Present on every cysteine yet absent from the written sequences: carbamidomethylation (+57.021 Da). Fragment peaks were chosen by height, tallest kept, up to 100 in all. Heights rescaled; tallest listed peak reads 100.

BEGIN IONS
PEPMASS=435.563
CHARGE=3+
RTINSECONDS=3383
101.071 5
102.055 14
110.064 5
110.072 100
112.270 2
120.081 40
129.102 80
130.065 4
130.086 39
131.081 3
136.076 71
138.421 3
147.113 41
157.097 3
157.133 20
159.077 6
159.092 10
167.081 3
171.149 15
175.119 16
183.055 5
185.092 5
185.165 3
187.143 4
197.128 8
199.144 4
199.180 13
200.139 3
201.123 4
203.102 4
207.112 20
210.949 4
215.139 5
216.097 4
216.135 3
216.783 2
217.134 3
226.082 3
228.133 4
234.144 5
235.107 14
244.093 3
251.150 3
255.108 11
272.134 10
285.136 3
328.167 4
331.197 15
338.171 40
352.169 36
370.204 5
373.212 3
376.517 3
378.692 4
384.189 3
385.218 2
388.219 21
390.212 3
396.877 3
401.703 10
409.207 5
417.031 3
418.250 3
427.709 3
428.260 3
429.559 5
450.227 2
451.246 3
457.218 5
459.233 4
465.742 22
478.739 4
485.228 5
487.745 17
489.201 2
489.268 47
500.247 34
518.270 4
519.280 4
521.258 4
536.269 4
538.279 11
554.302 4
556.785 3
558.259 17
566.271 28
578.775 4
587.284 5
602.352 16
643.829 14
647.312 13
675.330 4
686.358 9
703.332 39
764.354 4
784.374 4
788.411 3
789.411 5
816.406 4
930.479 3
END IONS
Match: DRFFHITGPSK
Match confidence: secure
Molecular formula: C60H89N17O16
Backbone bonds with an ion: 8 of 10
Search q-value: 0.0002
Protein: Nucleolar pre-ribosomal-associated protein 1 (Urb1, Q571H0)
Neutral mass: 1303.667 Da
Order not shown by the fragments: D1-R2
What each peak is:
- H immonium, 110.072
- F immonium, 120.081
- y1-H2O, 129.102
- y1-NH3, 130.086
- internal TG-CO, 131.081
- y1, 147.113
- y3-H2O^2, 157.097
- internal TG, 159.077
- internal PS-H2O, 167.081
- internal PS, 185.092
- internal IT-CO, 187.143
- internal IT-H2O, 197.128
- internal IT, 215.139
- y2-H2O, 216.135
- y2, 234.144
- internal HI, 251.150
- b2-NH3, 255.108
- b2, 272.134
- internal FH, 285.136
- y3, 331.197
- b5^2, 352.169
- y7^2, 370.204
- y4, 388.219
- parent-H2O^3, 429.559
- b7-H2O^2, 450.227
- internal RFF, 451.246
- b7^2, 459.233
- b8-H2O^2, 478.739
- b8^2, 487.745
- y5, 489.268
- b9^2, 536.269
- a4, 538.279
- b4, 566.271
- y6, 602.352
- b5, 703.332
- b6, 816.406
Likely interfering peptide: DRLDFHQGWK (3+, m/z 434.55): b3 385.218, y3 390.212, b4 500.247, y4 518.270, b5 647.312, b6 784.374

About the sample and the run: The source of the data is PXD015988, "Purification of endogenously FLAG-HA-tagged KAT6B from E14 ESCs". The sample was sourced from Mus musculus. Endogenous KAT6B was tagged at its N-terminus with FLAG-HA by CRISPR editing in mouse E14 embryonic stem cells, and KAT6B with its associated proteins was purified from nuclear extract by anti-FLAG affinity purification to identify interaction partners. Three replicate purifications were analysed. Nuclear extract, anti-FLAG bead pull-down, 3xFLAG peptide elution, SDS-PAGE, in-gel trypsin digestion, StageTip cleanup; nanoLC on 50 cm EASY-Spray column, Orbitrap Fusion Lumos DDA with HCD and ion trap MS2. Sample details: strain: E14 embryonic stem cells; material: nuclear extract; genotype: endogenous N-terminal FLAG-HA-tagged Kat6b; treatment: FLAG affinity purification, bait KAT6B; extract: anti-FLAG pull-down eluate, in-gel trypsin digest. Protein cleavage by trypsin. The measurements used Orbitrap Fusion Lumos as the mass spectrometer and HCD for fragmentation.